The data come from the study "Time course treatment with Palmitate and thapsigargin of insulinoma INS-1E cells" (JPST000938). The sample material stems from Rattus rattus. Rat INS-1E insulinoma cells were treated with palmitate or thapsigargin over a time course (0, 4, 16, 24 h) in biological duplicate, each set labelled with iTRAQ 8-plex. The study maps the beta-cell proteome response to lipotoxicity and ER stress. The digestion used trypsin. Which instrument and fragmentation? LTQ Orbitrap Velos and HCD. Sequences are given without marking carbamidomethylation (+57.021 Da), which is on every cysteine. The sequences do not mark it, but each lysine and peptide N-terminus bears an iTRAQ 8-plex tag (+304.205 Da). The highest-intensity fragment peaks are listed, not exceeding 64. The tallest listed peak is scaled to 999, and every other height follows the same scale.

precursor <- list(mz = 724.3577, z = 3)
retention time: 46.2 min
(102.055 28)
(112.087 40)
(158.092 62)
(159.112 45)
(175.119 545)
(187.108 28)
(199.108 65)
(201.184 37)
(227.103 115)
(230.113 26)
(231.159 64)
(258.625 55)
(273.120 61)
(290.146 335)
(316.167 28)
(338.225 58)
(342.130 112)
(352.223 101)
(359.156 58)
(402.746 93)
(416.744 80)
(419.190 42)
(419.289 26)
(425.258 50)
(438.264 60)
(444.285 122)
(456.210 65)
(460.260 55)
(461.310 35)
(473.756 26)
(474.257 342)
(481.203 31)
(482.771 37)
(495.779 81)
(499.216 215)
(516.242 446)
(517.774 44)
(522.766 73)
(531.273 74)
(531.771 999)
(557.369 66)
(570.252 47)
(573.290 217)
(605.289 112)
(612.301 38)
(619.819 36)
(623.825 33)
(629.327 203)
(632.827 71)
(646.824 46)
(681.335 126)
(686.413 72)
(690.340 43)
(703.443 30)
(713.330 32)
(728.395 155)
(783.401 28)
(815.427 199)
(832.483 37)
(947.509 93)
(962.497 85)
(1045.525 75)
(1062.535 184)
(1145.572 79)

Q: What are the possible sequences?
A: RLEEDDM(+15.99)FSVLPEDR - firm, 99%

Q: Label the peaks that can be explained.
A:
531.771  b6^2
175.119  y1
516.242  y4
474.257  b5^2
290.146  y2
499.216  y4-17
629.327  y5
815.427  y7
1062.535  b6
728.395  y6
227.103  internal PE
342.130  internal PED
605.289  b7^2
352.223  b3^2
947.509  b5
962.497  y8
416.744  b4^2
1145.572  b7-64
1045.525  y9-64
522.766  b6-18^2
686.413  b3-17
557.369  b2-17
199.108  internal PE-28
231.159  b1^2
158.092  y1-17
273.120  y2-17
258.625  y4^2
159.112  internal SV-28
419.190  y3
112.087  immonium R-17
612.301  y5-17
832.483  b4
461.310  b1
713.330  b9-18^2
703.443  b3
187.108  internal SV
102.055  immonium E